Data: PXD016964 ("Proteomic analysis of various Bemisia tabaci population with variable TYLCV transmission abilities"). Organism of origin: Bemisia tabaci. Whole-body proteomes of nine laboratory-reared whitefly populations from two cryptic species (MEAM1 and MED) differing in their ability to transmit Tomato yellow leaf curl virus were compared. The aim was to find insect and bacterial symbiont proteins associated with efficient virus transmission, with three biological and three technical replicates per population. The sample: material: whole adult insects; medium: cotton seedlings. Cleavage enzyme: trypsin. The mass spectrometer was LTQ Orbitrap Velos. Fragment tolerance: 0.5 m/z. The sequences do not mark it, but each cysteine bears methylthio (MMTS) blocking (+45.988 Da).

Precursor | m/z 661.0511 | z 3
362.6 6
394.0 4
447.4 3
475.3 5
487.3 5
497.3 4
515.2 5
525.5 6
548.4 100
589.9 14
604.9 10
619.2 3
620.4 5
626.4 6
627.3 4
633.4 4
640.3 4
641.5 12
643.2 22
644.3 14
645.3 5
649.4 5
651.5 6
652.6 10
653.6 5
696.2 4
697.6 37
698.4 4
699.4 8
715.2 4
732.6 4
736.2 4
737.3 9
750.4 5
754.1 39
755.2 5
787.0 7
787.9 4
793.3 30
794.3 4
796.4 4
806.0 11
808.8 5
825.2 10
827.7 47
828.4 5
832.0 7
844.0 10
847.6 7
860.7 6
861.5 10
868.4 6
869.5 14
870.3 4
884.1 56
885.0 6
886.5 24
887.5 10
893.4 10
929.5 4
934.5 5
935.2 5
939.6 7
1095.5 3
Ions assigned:
1095.5  y10
548.4  y10++
604.9  y11++ +L
697.6  y13++ +AN
754.1  y14++ +L
827.7  y15++ +F
884.1  y16++ +L
934.5  y17++ +T
475.3  b4
886.5  b8
861.5  b16++
641.5  b6-H2O
869.5  b8-NH3
870.3  b8-NH3 isotope
887.5  b8 isotope
Sequences that fit:
  LTLFLANLPPDTKPEAIK	near certain
Mods: none; Calculated mass: 1980.1296 Da; Intensity explained: 53%; Backbone bonds with an ion: 8 of 17; Measured neutral mass: 1980.131 Da; Residues whose order the peaks leave open: A6-N7, P9-A16, I17-K18